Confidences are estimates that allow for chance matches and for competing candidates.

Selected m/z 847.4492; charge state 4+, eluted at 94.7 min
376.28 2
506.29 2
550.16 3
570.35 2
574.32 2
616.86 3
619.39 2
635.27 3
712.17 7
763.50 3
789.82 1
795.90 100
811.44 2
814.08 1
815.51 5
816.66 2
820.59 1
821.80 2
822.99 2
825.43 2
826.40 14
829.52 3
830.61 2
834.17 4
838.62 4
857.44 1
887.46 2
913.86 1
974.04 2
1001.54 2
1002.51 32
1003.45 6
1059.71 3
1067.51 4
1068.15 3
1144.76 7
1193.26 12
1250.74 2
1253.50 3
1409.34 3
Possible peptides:
#1 [+229.1629]-DSAAGGQADPPGPPLLSK[+229.1629]PGDEDDAPPK[+229.1629]: fairly high
Chemical formula: C139[13C]12H239N34[15N]3O50; Intensity explained: 74%; Backbone bonds with an ion: 6 of 27; Source protein: AT-rich interactive domain-containing protein 1B (ARID1B, Q8NFD5); Location: 247-274; Species: Homo sapiens; Order not fixed by the main ion series: D1-A8, P11-G12, P13-K18, P19-A25, P26-K28
Peak assignments:
y10^2: 635.27
y16^3: 712.17
y18^3: 763.50
y19^3: 795.90
y20^3: 834.17
b8: 887.46
b9: 1002.51
b9 13C: 1003.45
b18^2: 1059.71
y16^2: 1067.51
y18^2: 1144.76
y19^2: 1193.26
b12: 1253.50
b25^2: 1409.34

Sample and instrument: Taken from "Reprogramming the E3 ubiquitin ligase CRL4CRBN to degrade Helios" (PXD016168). Organism: Homo sapiens. Recorded for this sample: run type: fraction series; strain: Jurkat; material: cells; health: T-cell acute lymphoblastic leukemia cell line; time: 4 hours; tmt channels: vehicle (DMSO) x3, ALV1 1 µM, ALV2 1 µM; fraction: 3. The proteins had been digested by trypsin. MS2 spectra: CID, acquired on Orbitrap Fusion Lumos. The fragment scans are low resolution (about ±0.5 m/z).